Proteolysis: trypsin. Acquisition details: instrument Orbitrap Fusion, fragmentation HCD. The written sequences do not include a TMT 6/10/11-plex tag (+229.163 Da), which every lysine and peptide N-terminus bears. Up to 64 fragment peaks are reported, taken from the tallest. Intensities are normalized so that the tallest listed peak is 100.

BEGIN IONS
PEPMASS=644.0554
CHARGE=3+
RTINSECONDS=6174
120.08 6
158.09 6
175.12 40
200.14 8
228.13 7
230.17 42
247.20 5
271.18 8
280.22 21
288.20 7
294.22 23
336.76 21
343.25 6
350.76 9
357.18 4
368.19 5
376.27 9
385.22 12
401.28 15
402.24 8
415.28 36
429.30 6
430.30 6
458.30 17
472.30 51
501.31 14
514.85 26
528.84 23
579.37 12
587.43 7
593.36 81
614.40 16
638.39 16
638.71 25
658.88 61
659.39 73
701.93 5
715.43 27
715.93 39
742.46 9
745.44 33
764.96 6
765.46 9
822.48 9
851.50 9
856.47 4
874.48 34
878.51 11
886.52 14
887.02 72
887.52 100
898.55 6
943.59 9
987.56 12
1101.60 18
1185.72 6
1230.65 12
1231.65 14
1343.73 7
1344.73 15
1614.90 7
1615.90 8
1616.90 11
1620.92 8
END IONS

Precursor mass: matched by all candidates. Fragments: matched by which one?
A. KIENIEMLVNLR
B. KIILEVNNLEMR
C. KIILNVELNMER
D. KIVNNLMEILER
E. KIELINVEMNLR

Pick A, KIENIEMLVNLR.

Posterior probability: 99%
Peak labels: 158.09 [y1-NH3], 175.12 [y1], 200.14 [int NI-CO], 228.13 [int NI], 230.17 [intact tag], 271.18 [y2-NH3], 288.20 [y2], 294.22 [b1 2+], 350.76 [b2 2+], 357.18 [int IEN], 385.22 [y3-NH3], 402.24 [y3], 415.28 [b3 2+], 472.30 [b4 2+], 501.31 [y4], 528.84 [b5 2+], 587.43 [b1], 593.36 [b6 2+], 614.40 [y5], 638.39 [parent-NH3 3+], 638.71 [parent-NH3 3+ iso1], 658.88 [b7 2+], 659.39 [b7 2+ iso1], 715.43 [b8 2+], 715.93 [b8 2+ iso1], 745.44 [y6], 764.96 [b9 2+], 765.46 [b9 2+ iso1], 856.47 [y7-H2O], 874.48 [y7], 943.59 [b4], 987.56 [y8], 1101.60 [y9], 1185.72 [b6], 1230.65 [y10], 1231.65 [y10 iso1], 1343.73 [y11]